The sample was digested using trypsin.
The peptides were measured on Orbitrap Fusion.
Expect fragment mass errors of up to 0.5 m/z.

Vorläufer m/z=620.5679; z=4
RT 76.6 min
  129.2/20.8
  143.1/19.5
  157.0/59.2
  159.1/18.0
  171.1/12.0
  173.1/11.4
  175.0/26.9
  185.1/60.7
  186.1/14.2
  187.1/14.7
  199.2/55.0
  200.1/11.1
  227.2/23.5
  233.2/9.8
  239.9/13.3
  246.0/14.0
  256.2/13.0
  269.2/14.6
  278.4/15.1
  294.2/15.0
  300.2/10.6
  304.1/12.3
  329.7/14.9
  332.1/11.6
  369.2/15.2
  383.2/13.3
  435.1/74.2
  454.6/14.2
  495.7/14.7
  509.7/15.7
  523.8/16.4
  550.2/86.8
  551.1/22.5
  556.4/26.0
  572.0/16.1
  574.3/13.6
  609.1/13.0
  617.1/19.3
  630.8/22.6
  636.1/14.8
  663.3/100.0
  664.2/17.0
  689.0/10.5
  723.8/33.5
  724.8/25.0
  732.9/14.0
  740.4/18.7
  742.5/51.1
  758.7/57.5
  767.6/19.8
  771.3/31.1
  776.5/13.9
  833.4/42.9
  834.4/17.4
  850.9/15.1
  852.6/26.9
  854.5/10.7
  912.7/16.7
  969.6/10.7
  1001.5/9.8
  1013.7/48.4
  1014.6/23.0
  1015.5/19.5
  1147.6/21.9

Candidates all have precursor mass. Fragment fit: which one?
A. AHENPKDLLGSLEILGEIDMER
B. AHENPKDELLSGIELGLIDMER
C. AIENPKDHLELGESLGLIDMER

C, peptide AIENPKDHLELGESLGLIDMER. Matched b and y ion counts: 8 for A, 15 for B and 17 for C.

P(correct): 0.99
Matched peaks: y1-18 or a2 157.0; y1 175.0; b2 185.1; y2 304.1; y5^2+ 332.1; y3 435.1; b9^2+ 509.7; y4 550.2; y4 iso1 551.1; b10^2+ 574.3; b11^2+ 630.8; y5 663.3; y5 iso1 664.2; b13^2+ 723.8; a7 740.4; b14-18^2+ 758.7; b14^2+ 767.6; y6 776.5; y7 833.4; y7 iso1 834.4; b16^2+ 852.6; b9-17 1001.5; b10 1147.6